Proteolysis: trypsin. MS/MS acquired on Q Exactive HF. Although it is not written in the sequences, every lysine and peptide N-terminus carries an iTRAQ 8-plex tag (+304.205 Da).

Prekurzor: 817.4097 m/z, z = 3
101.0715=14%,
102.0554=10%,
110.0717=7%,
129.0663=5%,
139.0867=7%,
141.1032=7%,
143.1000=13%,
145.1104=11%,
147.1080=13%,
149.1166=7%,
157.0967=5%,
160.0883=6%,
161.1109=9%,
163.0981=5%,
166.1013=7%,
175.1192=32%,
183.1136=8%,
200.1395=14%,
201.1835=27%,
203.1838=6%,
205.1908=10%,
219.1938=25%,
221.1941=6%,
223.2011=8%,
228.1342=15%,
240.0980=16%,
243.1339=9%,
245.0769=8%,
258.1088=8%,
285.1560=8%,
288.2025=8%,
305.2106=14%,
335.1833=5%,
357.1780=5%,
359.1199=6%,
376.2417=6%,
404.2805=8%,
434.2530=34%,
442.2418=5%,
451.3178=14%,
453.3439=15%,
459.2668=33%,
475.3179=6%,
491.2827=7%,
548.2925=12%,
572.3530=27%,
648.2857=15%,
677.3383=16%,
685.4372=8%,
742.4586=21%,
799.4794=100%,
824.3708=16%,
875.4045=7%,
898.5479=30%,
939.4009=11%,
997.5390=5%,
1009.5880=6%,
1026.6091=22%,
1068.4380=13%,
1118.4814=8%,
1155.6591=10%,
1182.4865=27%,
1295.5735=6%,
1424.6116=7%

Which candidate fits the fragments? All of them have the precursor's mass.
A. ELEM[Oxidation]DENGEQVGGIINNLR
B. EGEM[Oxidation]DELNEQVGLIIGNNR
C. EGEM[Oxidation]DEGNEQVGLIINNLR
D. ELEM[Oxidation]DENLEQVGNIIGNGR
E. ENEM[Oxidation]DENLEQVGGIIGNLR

ENEM[Oxidation]DENLEQVGGIIGNLR, labeled E.

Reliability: secure
Explained peaks: 175.1192: y1+ | 288.2025: y2+ | 459.2668: y4+ | 572.3530: y5+ | 685.4372: y6+ | 742.4586: y7+ | 799.4794: y8+ | 898.5479: y9+ | 1026.6091: y10+ | 1155.6591: y11+ | 434.2530: b1+ | 548.2925: b2+ | 677.3383: b3+ | 824.3708: b4+ | 939.4009: b5+ | 1068.4380: b6+ | 1182.4865: b7+ | 1295.5735: b8+ | 1424.6116: b9+ | 442.2418: y4-NH3+ | 1009.5880: y10-NH3+ | 875.4045: b5-CH4SO+ | 1118.4814: b7-CH4SO+ | 157.0967: internal-VG | 200.1395: internal-NL-CO | 228.1342: internal-NL | 240.0980: internal-EQ-H2O | 243.1339: internal-LE | 245.0769: internal-DE | 258.1088: internal-EQ | 285.1560: internal-QVG | 357.1780: internal-ENL | 359.1199: internal-DEN | 101.0715: immonium Q | 102.0554: immonium E | 305.2106: cleaved tag